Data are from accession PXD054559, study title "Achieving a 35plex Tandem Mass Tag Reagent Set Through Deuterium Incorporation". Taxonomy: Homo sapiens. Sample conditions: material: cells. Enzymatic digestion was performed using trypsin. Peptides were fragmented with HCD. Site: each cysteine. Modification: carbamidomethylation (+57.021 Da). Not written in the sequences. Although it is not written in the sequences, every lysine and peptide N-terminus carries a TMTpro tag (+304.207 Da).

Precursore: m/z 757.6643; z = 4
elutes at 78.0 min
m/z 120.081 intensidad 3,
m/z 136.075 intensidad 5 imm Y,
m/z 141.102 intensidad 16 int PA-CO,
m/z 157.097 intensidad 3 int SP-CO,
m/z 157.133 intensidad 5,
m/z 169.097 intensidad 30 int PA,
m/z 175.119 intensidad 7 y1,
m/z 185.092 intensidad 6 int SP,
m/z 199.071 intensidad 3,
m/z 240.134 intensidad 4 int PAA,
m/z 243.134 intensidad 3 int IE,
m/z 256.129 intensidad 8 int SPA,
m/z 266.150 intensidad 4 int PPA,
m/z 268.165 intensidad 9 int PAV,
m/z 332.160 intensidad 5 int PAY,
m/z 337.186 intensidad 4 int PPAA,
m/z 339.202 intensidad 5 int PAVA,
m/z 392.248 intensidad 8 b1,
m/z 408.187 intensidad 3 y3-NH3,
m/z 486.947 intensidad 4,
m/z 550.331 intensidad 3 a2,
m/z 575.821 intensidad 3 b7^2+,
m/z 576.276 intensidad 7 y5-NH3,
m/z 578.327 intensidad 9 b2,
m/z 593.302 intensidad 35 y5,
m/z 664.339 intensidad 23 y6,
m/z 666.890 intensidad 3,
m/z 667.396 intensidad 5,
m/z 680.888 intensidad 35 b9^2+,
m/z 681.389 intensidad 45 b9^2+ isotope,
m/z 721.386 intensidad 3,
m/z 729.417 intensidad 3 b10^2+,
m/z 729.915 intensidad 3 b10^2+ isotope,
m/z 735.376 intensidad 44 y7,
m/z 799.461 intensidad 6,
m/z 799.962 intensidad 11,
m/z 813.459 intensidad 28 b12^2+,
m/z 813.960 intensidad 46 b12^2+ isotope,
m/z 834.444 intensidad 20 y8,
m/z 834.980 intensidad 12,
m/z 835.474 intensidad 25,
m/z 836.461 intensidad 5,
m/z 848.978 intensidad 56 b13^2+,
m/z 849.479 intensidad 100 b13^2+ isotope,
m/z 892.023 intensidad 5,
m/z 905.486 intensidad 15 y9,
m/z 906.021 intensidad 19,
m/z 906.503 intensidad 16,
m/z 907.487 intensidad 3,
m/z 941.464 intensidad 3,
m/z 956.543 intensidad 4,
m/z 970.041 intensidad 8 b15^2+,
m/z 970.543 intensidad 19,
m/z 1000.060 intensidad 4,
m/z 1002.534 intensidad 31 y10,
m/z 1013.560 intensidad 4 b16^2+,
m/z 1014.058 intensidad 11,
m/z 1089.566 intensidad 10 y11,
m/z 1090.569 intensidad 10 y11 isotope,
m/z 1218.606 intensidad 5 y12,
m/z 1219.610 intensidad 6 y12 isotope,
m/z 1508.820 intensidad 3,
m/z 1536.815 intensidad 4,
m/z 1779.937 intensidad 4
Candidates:
1) SWPGYVRPLPPAAIESPAVAAPAYSR - 99%
Monoisotopic mass: 3026.6303 Da
Precursor mass error: -0.7 ppm
Explained intensity: 79%
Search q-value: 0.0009
Measured neutral mass: 3026.628 Da
Peptide ends: one end was not made by the enzyme
Residues the ladder does not order: P3-R7, P8-L9, P11-A12, P22-S25